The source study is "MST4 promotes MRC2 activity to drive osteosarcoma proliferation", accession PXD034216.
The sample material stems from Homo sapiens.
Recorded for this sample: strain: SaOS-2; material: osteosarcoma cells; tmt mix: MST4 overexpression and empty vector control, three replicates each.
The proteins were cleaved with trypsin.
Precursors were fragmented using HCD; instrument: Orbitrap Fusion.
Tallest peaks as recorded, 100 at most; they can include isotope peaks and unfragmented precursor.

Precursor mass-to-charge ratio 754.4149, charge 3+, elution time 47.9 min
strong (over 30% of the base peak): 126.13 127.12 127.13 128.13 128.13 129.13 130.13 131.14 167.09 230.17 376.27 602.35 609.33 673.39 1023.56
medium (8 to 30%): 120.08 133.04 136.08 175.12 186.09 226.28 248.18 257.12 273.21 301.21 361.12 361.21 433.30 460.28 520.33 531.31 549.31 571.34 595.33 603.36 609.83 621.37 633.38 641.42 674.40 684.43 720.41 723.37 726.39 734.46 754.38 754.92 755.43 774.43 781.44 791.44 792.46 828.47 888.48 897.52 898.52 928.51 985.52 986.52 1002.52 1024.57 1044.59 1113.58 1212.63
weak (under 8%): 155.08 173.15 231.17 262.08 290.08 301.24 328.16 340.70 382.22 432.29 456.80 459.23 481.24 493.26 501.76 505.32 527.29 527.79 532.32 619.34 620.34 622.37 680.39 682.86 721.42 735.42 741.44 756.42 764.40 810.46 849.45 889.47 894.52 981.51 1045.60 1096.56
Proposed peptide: [TMT6plex]-APPNATLEH[Carbamidomethyl]FYLTSGK[TMT6plex], 0.90
Modified residues: a TMT 6/10/11-plex tag on the N-terminus, carbamidomethylation on H9 and a TMT 6/10/11-plex tag on K16 | Chemical formula: C98[13C]8H163N23[15N]2O29 | Calculated monoisotopic mass: 2260.2258 Da | Mass error: -1.3 ppm | Matched intensity: 51% | Backbone bonds with an ion: 12 of 15 | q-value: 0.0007 | Protein match: Ceramide synthase 2 (CERS2, Q96G23) | Position in protein: 78-93 | Precursor neutral mass: 2260.223 Da | Order taken from the database: P2-A5
Interpreted peaks: 120.08 [F immonium] | 126.13 [reporter ion] | 127.12 [reporter ion] | 127.13 [reporter ion] | 128.13 [reporter ion] | 128.13 [reporter ion] | 129.13 [reporter ion] | 130.13 [reporter ion] | 131.14 [reporter ion] | 136.08 [Y immonium] | 230.17 [cleaved tag] | 231.17 [cleaved tag iso1] | 273.21 [a1] | 301.21 [b1] | 376.27 [y1] | 433.30 [y2] | 481.24 [PPNAT internal] | 520.33 [y3] | 609.33 [b9(2+)] | 609.83 [b9(2+) iso1] | 621.37 [y4] | 680.39 [b5] | 682.86 [b10(2+)] | 734.46 [y5] | 781.44 [b6] | 894.52 [b7] | 897.52 [y6] | 898.52 [y6 iso1] | 1023.56 [b8] | 1024.57 [b8 iso1] | 1044.59 [y7] | 1045.60 [y7 iso1]